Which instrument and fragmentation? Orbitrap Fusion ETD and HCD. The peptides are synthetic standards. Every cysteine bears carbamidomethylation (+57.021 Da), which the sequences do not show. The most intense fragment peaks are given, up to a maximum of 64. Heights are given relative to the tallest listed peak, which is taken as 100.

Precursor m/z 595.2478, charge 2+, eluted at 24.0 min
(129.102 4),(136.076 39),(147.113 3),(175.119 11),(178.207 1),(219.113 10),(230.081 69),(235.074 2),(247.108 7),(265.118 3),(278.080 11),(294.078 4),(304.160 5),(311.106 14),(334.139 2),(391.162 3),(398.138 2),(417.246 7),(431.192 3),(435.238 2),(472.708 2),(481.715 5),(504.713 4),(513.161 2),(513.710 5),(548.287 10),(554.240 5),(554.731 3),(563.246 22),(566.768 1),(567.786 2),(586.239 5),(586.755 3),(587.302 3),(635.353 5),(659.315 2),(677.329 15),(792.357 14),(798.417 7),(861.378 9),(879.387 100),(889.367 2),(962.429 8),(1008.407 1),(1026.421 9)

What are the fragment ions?
136.076 Y immonium; 175.119 y1; 235.074 int M[+15.9949]S; 247.108 b2-CH4SO; 304.160 y2; 311.106 b2; 334.139 b3-CH4SO; 398.138 b3; 417.246 y3; 431.192 y7-H2O++; 481.715 y8-CH4SO++; 504.713 y8-H2O++; 513.161 b4; 513.710 y8++; 548.287 y4; 563.246 precursor-CH4SO++; 586.239 precursor-H2O++; 659.315 y5-H2O; 677.329 y5; 792.357 y6; 861.378 y7-H2O; 879.387 y7; 962.429 y8-CH4SO; 1008.407 y8-H2O; 1026.421 y8

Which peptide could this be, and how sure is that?
YM[+15.9949]SDEMLER
Estimated confidence: 0.99

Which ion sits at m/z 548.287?
m/z 548.287 is y4: the last 4 residues (MLER), charge 1+.

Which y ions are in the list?
y1, y2, y3, y4, y5, y6, y7 and y8.

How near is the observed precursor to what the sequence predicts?
That is an error of +1.6 ppm, since the calculated m/z is 595.2468.